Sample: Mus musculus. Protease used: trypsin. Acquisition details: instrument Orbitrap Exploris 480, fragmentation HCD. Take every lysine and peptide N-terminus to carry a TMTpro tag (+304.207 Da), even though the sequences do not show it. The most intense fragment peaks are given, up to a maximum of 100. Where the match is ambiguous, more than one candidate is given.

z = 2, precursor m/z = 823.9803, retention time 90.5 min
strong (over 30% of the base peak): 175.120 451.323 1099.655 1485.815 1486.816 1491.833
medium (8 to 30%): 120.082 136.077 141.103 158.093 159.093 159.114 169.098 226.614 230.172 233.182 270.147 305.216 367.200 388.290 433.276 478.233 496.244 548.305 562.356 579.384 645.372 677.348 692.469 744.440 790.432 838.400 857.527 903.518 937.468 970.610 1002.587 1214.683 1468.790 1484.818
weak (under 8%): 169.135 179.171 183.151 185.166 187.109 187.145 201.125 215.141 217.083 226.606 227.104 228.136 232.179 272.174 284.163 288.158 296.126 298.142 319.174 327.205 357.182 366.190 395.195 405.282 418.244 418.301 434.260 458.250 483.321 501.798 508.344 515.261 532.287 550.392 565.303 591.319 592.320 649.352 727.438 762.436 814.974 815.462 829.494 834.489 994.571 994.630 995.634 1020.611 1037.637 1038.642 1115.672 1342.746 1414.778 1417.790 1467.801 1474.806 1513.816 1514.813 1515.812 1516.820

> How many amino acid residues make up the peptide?
Length: 12 residues.

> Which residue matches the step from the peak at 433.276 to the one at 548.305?
Between the peaks lies a gap of 115.029, matching aspartate (D), for which the residue mass is 115.027.

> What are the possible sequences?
{"QDELIVLNVSGR": "99%"}

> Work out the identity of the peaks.
175.120 [y1] | 1099.655 [y10] | 790.432 [b4] | 903.518 [b5] | 305.216 [cleaved tag] | 1214.683 [y11] | 677.348 [b3] | 1002.587 [b6] | 548.305 [b2] | 970.610 [y9] | 744.440 [y7] | 645.372 [y6] | 158.093 [y1-NH3] | 433.276 [b1] | 857.527 [y8] | 532.287 [y5] | 515.261 [y5-NH3] | 327.205 [internal VLN] | 815.462 [p-NH3++] | 418.244 [y4] | 762.436 [a4] | 319.174 [y3] | 1115.672 [b7] | 814.974 [p-H2O++] | 405.282 [a1] | 649.352 [a3]

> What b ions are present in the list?
b1, b2, b3, b4, b5, b6 and b7.

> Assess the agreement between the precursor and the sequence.
The calculated value is m/z 823.9735, and the resulting error is +8.3 ppm.